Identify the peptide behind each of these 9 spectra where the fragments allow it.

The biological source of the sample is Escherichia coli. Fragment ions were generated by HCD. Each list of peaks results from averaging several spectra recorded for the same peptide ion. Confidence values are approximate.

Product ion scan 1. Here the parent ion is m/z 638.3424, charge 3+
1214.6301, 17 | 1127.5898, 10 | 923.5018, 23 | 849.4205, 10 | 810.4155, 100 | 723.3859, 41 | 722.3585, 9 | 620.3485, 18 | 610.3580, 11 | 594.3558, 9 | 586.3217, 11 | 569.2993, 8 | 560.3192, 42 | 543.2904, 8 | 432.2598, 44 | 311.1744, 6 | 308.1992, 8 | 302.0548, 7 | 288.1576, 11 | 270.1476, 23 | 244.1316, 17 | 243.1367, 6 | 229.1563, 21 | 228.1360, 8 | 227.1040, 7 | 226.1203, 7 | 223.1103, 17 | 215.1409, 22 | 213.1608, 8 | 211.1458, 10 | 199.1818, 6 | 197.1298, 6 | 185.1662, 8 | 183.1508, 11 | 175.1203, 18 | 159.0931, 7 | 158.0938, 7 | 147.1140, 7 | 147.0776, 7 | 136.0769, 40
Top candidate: SSLLNAISGFLSYQGSLR
How sure: 0.90
Other possibilities: SSLLNALSGFLSYQGSLR - 0.05
PTMs: none
Matched peaks, assuming the first:
y1	175.1203
y4	432.2598
y5	560.3192
y6	723.3859
y7	810.4155
y8	923.5018
y10	1127.5898
y11	1214.6301
b3	288.1576
b6	586.3217
y1-NH3	158.0938
y5-NH3	543.2904
b3-H2O	270.1476
b6-NH3	569.2993
a2	147.0776
int LN	228.1360
immonium Y	136.0769

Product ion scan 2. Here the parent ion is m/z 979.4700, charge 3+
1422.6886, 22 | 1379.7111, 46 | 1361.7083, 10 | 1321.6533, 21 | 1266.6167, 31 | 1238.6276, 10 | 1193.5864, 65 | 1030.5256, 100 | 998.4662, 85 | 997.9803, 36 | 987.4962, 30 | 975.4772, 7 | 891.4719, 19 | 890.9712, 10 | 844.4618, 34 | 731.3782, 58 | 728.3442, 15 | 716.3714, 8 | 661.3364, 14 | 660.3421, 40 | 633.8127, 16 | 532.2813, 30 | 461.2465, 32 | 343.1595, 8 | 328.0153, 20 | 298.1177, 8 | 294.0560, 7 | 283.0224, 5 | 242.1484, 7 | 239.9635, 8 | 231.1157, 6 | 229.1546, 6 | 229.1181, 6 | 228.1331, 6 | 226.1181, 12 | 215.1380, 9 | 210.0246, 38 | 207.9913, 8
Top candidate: EWAANRPELQALC[Dioxidation]TQYGELAQAGTQR
How sure: 0.90
Other possibilities: none close
PTMs: dioxidation on C13 | Protein: Bifunctional protein PutA (putA, P09546)
Matched peaks:
y4	461.2465
y5	532.2813
y6	660.3421
y7	731.3782
y8	844.4618
y10	1030.5256
y11	1193.5864
y12	1321.6533
y12 2+	661.3364
y13	1422.6886
b6	728.3442
b11	1266.6167
b11 2+	633.8127
b12	1379.7111
b2-H2O	298.1177
b12-H2O	1361.7083
a11	1238.6276
int LQ	242.1484

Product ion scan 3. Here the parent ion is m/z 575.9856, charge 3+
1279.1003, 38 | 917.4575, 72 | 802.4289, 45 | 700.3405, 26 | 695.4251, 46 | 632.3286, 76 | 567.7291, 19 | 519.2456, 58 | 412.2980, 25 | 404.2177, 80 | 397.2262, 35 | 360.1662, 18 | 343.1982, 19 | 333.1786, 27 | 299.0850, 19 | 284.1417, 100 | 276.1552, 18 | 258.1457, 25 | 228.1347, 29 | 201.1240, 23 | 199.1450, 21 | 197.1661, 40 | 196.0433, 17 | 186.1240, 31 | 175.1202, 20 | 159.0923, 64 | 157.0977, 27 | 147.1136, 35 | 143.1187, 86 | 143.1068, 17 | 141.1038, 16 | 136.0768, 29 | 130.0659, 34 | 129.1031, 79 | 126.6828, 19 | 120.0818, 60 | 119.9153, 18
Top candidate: KLLPW[Carboxymethyl]IDGLLDAGEK
How sure: 0.99
Other possibilities: none close
PTMs: carboxymethylation on W5 | Protein: Fructose-bisphosphate aldolase class 2 (fbaA, P0AB71)
Matched peaks:
y1	147.1136
y2	276.1552
y3	333.1786
y4	404.2177
y5	519.2456
y6	632.3286
y8	802.4289
y9	917.4575
y1-H2O	129.1031
y2-H2O	258.1457
y2-NH3 2+	130.0659
immonium W	159.0923

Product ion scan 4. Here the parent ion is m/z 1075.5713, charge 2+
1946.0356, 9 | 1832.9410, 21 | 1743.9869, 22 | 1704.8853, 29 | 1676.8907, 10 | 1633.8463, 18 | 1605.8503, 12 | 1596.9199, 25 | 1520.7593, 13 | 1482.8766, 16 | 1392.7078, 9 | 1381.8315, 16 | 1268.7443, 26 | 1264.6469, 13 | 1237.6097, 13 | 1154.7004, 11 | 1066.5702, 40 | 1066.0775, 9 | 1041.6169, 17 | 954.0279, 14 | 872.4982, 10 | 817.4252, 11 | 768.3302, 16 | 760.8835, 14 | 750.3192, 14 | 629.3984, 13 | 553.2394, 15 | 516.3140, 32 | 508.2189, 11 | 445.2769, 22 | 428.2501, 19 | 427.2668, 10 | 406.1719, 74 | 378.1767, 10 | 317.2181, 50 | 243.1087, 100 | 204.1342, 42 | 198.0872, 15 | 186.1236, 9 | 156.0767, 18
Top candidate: [Carboxymethyl]-ANYFNTLNLRQQLAQLGK
How sure: 0.99
Other possibilities: none close
PTMs: carboxymethylation on the N-terminus | Protein: Ketol-acid reductoisomerase (NADP(+)) (ilvC, P05793)
Matched peaks:
y2	204.1342
y3	317.2181
y4	445.2769
y5	516.3140
y6	629.3984
y9	1041.6169
y10	1154.7004
y11	1268.7443
y12	1381.8315
y13	1482.8766
y14	1596.9199
y15	1743.9869
y15 2+	872.4982
y16 2+	954.0279
y2-H2O	186.1236
y4-H2O	427.2668
y4-NH3	428.2501
precursor-H2O 2+	1066.5702

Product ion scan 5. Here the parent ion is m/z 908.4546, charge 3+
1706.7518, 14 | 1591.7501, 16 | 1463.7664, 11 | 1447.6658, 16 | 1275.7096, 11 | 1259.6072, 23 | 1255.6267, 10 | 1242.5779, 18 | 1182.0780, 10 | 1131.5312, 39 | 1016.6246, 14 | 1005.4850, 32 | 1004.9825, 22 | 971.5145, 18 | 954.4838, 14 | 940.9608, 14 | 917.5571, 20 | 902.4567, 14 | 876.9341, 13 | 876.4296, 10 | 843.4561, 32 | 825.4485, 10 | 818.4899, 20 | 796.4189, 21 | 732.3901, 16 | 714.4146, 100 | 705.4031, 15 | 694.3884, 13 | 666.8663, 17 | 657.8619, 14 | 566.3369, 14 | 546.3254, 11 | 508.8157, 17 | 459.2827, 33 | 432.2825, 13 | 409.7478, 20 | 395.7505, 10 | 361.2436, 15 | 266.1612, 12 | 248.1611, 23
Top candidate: HKDKPVIVVDGSGMQ[Deamidated]C[Carbamidomethyl]QEPANALTK
How sure: 0.80
Other possibilities: HKDKPVIVVDGSGMQC[Carbamidomethyl]Q[Deamidated]EPANALTK - 0.15
These differ only in where the modification sits.
Protein: Uncharacterized protein YibN (yibN, P0AG27)
Matched peaks, assuming the first:
y2	248.1611
y3	361.2436
y4	432.2825
y5	546.3254
y7	714.4146
y8	843.4561
y9	971.5145
b2	266.1612
b6	705.4031
b7	818.4899
b7 2+	409.7478
b8	917.5571
b8 2+	459.2827
b9	1016.6246
b9 2+	508.8157
b12	1275.7096
b13 2+	666.8663
b14	1463.7664
b14 2+	732.3901
b16 2+	876.9341
b17 2+	940.9608
b18 2+	1005.4850
y8-H2O	825.4485
y9-NH3	954.4838
y11-H2O	1242.5779
b13-H2O 2+	657.8619
precursor-H2O 3+	902.4567

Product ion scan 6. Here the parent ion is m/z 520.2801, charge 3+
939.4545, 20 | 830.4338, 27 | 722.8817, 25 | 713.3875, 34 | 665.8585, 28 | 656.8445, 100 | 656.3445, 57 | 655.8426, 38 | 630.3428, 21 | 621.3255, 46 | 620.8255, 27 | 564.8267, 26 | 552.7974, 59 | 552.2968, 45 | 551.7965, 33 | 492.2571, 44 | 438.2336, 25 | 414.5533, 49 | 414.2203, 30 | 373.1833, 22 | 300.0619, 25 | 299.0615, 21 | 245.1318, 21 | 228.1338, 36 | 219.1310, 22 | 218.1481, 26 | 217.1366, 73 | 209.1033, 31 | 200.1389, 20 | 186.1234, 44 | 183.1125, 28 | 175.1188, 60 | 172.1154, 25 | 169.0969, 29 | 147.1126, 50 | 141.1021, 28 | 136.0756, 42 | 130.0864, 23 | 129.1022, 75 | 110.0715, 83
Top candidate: INAMLK[Carboxymethyl]QQQEVAK
How sure: 0.90
Other possibilities: none close
PTMs: carboxymethylation on K6 | Protein: DNA-directed RNA polymerase subunit beta (rpoB, P0A8V2)
Matched peaks:
y1	147.1126
y2	218.1481
y7	830.4338
b2	228.1338
y1-H2O	129.1022
y1-NH3	130.0864
a2	200.1389

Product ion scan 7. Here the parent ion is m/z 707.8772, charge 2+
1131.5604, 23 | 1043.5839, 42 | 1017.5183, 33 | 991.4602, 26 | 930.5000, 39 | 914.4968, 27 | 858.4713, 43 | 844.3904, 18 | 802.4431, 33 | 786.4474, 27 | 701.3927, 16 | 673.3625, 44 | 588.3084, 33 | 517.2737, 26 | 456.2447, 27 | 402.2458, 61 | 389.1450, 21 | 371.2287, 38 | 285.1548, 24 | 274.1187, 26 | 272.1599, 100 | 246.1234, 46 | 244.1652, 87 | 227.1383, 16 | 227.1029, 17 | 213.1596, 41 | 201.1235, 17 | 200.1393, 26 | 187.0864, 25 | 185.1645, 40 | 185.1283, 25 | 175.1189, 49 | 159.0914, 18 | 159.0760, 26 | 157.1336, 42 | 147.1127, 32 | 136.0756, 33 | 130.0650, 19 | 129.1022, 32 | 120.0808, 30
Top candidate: IGLNCQLAQVAER
How sure: 0.99
Other possibilities: none close
PTMs: none | Protein: Beta-galactosidase (lacZ, P00722)
Matched peaks:
y1	175.1189
y6	673.3625
y7	786.4474
y8	914.4968
y9	1017.5183
y10	1131.5604

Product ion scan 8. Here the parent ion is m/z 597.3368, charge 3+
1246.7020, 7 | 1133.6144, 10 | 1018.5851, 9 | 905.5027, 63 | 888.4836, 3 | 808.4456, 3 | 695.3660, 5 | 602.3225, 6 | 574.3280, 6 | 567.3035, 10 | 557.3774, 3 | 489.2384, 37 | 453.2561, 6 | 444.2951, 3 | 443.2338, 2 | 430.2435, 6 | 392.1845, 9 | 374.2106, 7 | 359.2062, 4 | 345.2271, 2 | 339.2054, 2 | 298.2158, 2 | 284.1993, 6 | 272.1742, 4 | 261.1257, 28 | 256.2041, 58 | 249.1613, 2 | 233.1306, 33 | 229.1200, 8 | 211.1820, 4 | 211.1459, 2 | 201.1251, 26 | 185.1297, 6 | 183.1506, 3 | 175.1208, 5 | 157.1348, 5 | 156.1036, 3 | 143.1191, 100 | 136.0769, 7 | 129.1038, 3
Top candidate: [Carbamidomethyl]-ILPYLDIPLQHASPR
How sure: 0.99
Other possibilities: none close
PTMs: carbamidomethylation on the N-terminus | Protein: Ribosomal protein uS12 methylthiotransferase RimO (rimO, P0AEI4)
Matched peaks:
y1	175.1208
y2	272.1742
y3	359.2062
y4	430.2435
y5	567.3035
y6	695.3660
y7	808.4456
y8	905.5027
y8 2+	453.2561
y9	1018.5851
y10	1133.6144
y11	1246.7020
b2	284.1993
y8-NH3	888.4836
a1	143.1191
a2	256.2041
int LP-CO	183.1506
int LD-CO	201.1251
int LP	211.1459
int LD	229.1200
int PY-CO	233.1306
int PY	261.1257
int PLQ	339.2054
int LPY	374.2106
int YLD	392.1845
int PYLD	489.2384
int PYLDI	602.3225
immonium Y	136.0769

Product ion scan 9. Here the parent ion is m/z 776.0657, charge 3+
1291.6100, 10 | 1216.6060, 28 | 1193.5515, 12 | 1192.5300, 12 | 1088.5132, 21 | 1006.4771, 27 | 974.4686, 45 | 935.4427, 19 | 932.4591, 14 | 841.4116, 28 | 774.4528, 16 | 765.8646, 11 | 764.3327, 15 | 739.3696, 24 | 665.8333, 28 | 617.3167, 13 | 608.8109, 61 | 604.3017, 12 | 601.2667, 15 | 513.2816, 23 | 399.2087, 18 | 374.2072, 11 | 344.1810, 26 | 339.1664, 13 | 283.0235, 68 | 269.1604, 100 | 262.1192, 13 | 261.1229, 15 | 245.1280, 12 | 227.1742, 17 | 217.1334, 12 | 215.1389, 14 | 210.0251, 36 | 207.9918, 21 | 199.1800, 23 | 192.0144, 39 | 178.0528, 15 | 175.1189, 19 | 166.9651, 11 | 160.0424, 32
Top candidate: FIERVGFFNPIASEKEEGTR
How sure: 0.90
Other possibilities: none close
PTMs: none | Protein: Small ribosomal subunit protein bS16 (rpsP, P0A7T3)
Matched peaks:
y1	175.1189
y8	935.4427
y9	1006.4771
y11	1216.6060
y11 2+	608.8109
y12 2+	665.8333
y13 2+	739.3696
y15 2+	841.4116